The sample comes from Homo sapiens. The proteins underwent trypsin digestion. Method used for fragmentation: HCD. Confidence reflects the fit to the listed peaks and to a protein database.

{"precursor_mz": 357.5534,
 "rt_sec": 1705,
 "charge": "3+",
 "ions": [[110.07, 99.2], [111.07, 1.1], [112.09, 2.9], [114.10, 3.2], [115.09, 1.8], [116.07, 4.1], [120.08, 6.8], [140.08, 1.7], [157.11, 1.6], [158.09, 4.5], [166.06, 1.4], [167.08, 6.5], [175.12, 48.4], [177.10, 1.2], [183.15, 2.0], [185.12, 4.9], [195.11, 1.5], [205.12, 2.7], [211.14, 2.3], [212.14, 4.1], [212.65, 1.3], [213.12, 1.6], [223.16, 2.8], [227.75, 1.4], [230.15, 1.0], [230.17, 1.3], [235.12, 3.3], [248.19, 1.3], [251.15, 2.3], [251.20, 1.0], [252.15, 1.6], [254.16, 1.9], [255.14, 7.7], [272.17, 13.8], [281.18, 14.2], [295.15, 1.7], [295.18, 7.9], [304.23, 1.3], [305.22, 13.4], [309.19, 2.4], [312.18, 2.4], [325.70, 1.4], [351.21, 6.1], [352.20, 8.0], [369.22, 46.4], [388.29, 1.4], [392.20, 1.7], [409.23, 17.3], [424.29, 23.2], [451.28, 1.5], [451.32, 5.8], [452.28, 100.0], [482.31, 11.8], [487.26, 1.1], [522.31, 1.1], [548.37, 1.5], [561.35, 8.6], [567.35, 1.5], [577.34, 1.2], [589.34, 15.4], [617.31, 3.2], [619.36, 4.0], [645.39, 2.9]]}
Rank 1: [Acetyl]-APPLAPLPPR
Conf.: very low, 30%
Ion assignments:
175.12	y1
272.17	y2
369.22	y3
185.12	y3++
482.31	y4
325.70	y6++
157.11	y1-H2O
158.09	y1-NH3
254.16	y2-H2O
255.14	y2-NH3
351.21	y3-H2O
352.20	y3-NH3
112.09	imm(R-NH3)